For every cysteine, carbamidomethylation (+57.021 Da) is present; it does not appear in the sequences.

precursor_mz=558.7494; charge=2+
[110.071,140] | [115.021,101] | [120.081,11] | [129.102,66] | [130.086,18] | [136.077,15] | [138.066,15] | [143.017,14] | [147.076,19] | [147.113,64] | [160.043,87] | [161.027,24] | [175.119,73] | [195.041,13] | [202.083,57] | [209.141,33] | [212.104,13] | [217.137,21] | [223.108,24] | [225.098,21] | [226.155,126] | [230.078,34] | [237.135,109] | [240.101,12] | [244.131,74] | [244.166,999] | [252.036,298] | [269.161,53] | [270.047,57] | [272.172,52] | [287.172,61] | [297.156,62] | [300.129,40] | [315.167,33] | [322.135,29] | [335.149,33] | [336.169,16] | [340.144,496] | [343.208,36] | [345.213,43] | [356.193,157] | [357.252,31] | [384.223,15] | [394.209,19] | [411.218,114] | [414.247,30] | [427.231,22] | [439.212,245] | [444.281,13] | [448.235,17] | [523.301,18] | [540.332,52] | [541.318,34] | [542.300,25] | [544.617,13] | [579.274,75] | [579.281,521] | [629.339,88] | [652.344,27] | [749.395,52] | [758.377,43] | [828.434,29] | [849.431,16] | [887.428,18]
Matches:
1) DNEESQAAPR (prob. 0.90)
Modified residues: none | Precursor error: -0.1 ppm | Intensity explained: 9% | Backbone bonds with an ion: 8 of 9 | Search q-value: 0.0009 | Measured neutral mass: 1115.484 Da | Order taken from the database: D1-N2
Peak labels: 629.339 y6; 175.119 y1; 202.083 a2; 272.172 y2; 758.377 y7; 343.208 y3; 230.078 b2; 315.167 y6++; 414.247 y4; 542.300 y5; 887.428 y8

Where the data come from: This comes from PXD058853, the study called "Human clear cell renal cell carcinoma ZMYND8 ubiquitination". Source species: Homo sapiens. Conditions of this sample: strain: HEK293T; material: cell lysate immunoprecipitate; genotype: overexpression of tagged ZMYND8, ubiquitin and SPOP. The sample was digested using trypsin. The peptides were measured on LTQ Orbitrap Elite. The peak lists were processed by MaxQuant, which moves fragments of known charge to their 1+ m/z.